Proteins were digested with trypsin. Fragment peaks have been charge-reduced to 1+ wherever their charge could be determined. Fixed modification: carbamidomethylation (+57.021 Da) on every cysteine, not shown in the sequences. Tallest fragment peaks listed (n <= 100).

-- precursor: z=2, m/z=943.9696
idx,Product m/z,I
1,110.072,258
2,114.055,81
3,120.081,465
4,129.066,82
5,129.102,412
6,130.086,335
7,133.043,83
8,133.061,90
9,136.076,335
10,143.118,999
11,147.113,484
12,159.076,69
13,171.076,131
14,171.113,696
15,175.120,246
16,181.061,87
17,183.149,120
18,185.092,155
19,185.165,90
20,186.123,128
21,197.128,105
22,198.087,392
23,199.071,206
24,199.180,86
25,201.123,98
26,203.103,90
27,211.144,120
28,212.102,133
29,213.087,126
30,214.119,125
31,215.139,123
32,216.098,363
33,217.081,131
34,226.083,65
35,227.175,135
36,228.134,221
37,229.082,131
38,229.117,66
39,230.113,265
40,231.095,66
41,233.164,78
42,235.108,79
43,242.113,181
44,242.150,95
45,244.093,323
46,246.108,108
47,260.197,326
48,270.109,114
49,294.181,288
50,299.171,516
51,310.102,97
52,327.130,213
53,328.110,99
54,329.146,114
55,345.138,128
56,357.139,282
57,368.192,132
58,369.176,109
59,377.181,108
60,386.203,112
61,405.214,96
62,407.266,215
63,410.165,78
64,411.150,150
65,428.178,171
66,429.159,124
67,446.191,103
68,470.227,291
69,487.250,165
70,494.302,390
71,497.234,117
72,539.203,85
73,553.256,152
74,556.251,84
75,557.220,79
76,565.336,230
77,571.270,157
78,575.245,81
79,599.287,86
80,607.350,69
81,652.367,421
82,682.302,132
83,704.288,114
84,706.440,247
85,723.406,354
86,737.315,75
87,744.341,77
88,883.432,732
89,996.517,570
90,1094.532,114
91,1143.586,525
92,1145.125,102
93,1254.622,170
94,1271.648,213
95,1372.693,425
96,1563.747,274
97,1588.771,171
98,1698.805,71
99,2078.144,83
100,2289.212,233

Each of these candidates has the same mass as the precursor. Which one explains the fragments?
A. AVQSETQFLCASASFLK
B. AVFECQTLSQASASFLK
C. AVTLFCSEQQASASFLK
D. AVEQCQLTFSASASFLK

Best fit: A

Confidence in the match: almost certain
Ions assigned:
147.11: y1
260.20: y2
407.27: y3
494.30: y4
565.34: y5
652.37: y6
723.41: y7
883.43: y8
996.52: y9
1143.59: y10
1271.65: y11
1372.69: y12
1588.77: y14
171.11: b2
299.17: b3
386.20: b4
129.10: y1-H2O
130.09: y1-NH3
1254.62: y11-NH3
1698.81: y15-H2O
368.19: b4-H2O
369.18: b4-NH3
497.23: b5-H2O
143.12: a2
159.08: int. AS
198.09: int. QS-H2O
199.07: int. SE-H2O
203.10: int. ET-CO
212.10: int. TQ-H2O
213.09: int. ET-H2O
216.10: int. QS
217.08: int. SE
228.13: int. VQ
230.11: int. TQ
231.10: int. ET
235.11: int. SF
246.11: int. SAS
327.13: int. QSE-H2O
345.14: int. QSE
377.18: int. TQF
446.19: int. QSET
120.08: immonium F
133.04: immonium C(cam)